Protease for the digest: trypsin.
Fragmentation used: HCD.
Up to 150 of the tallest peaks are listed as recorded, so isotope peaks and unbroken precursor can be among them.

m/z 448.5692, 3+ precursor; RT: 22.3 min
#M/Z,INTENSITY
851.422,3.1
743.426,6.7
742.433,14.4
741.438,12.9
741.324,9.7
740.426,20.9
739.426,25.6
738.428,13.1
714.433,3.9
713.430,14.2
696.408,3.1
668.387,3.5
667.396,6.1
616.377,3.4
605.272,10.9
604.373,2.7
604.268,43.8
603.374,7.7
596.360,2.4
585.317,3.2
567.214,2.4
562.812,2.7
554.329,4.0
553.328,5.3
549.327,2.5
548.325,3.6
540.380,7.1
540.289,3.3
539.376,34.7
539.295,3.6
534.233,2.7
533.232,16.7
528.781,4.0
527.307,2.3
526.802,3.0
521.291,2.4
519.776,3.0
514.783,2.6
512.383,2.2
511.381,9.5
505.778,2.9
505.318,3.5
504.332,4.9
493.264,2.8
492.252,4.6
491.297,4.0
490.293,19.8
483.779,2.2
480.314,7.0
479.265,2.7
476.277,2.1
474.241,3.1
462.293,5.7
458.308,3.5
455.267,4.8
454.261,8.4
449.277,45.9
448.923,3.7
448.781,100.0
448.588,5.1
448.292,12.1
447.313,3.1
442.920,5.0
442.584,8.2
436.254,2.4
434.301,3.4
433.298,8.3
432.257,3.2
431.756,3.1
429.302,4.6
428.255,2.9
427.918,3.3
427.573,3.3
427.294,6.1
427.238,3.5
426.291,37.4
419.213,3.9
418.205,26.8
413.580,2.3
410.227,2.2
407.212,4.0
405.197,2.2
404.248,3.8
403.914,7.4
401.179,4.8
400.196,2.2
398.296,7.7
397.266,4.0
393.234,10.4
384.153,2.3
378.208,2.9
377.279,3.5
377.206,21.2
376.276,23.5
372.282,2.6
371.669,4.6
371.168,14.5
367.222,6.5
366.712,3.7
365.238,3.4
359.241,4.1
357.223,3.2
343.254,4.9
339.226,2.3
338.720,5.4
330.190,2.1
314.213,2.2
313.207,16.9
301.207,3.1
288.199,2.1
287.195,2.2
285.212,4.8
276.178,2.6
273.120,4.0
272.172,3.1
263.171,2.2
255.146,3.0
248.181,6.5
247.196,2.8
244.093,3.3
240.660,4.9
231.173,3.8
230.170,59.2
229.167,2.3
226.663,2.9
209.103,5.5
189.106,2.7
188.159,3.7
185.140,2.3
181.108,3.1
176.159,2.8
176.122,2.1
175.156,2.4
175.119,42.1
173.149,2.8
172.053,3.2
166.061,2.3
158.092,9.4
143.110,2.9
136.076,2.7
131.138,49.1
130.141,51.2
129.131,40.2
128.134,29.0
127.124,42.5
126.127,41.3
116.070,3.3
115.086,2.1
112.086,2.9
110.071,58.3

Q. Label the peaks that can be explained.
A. 230.170 tag ion, 110.071 H immonium, 130.141 reporter, 131.138 reporter, 604.268 y(5), 127.124 reporter, 175.119 y(1), 126.127 reporter, 129.131 reporter, 426.291 b(2)-CH4SO, 539.376 b(3)-CH4SO, 128.134 reporter, 418.205 y(3), 377.206 b(1), 490.293 b(2), 533.232 y(4), 371.168 y(6)++, 605.272 y(5) iso1, 741.324 y(6), 158.092 y(1)-NH3, 603.374 b(3), 540.380 b(3)-CH4SO iso1, 427.294 b(2)-CH4SO iso1, 462.293 a(2), 401.179 y(3)-NH3, 371.669 y(6)++ iso1, 491.297 b(2) iso1, 273.120 y(2)-NH3, 231.173 tag ion iso1, 427.238 parent-CH4SO+++, 427.573 parent-CH4SO+++ iso1, 112.086 R-NH3 immonium, 378.208 b(1) iso1, 604.373 b(3) iso1, 534.233 y(4) iso1, 400.196 y(3)-H2O, 176.122 y(1) iso1

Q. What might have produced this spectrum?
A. (tmt)-M(ox)LIHADQDR (prob. 99%)

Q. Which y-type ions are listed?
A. y1, y3, y4, y5 and y6.

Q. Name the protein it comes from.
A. Coatomer subunit beta (COPB1, P53618, Homo sapiens), residues 196 to 204; the same sequence is also encoded elsewhere (other genes: 1).

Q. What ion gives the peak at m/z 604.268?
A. At m/z 604.268: y(5), corresponding to the last 5 residues (ADQDR), charge 1+.